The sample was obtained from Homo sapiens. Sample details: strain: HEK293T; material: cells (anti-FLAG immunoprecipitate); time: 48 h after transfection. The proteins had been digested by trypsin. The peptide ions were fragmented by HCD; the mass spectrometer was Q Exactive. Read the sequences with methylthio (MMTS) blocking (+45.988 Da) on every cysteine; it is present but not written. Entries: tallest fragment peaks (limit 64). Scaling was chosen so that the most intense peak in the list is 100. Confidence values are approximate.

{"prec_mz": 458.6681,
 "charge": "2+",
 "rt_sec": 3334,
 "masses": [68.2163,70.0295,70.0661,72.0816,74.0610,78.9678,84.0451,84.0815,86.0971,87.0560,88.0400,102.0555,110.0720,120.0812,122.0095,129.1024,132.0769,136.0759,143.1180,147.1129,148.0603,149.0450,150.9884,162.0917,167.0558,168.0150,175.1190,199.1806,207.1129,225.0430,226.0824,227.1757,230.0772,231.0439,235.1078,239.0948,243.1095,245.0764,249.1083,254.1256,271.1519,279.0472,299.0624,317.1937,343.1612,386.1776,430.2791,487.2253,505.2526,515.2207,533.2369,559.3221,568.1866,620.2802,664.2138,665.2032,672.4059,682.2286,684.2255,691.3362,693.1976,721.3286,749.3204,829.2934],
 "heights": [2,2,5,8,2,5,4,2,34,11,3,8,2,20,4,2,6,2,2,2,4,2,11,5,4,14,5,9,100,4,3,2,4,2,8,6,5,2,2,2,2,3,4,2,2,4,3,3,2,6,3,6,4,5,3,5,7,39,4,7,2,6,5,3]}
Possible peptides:
* SFNRN[+0.9840]EC, probability 99%
PTMs: deamidation on N5
Theoretical neutral mass: 915.3215 Da
Precursor error: +0.2 ppm
Bond coverage: 6 of 6
Order not shown by the fragments: none
Matched peaks: [(168.0150, "y1"), (568.1866, "y4"), (682.2286, "y5"), (829.2934, "y6"), (235.1078, "b2"), (505.2526, "b4"), (620.2802, "b5"), (749.3204, "b6"), (279.0472, "y2-H2O"), (664.2138, "y5-H2O"), (665.2032, "y5-NH3"), (207.1129, "a2"), (721.3286, "a6"), (245.0764, "internal N[+0.9840]E"), (271.1519, "internal NR"), (386.1776, "internal NRN[+0.9840]"), (515.2207, "internal NRN[+0.9840]E"), (84.0451, "Imm-E-H2O"), (87.0560, "Imm-N"), (102.0555, "Imm-E"), (120.0812, "Imm-F")]